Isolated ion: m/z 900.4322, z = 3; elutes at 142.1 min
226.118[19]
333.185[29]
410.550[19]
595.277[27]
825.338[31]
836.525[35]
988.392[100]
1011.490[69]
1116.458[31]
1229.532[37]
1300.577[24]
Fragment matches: {"333.185": "y3+", "595.277": "y5+", "825.338": "y7+", "988.392": "y8+", "1116.458": "y9+", "1229.532": "y10+", "1300.577": "y11+", "226.118": "int(PQ)"}
Best match: VTPQQLYEQAQLALQYDDFDSAR
Estimated probability: 0.90
Not ruled out: none
Theoretical neutral mass: 2698.2875 Da
Matched intensity: 71%
Backbone bonds with an ion: 7 of 22
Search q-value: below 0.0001
Source protein: Uncharacterized protein (CHLRE_02g103050v5, A0A2K3E2E5)
Position in protein: 24-46
Species: Chlamydomonas reinhardtii
Precursor neutral mass: 2698.275 Da
Residues whose order the peaks leave open: V1-L12, F19-D20, S21-R23

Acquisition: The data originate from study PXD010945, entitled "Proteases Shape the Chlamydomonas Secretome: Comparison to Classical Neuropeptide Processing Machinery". organism=Chlamydomonas reinhardtii. Recorded for this sample: material: soluble secretome of mating gametes; extract: SDS-PAGE gel slice, tryptic digest. Proteolysis was carried out with trypsin. Mass spectrometer: Orbitrap Fusion.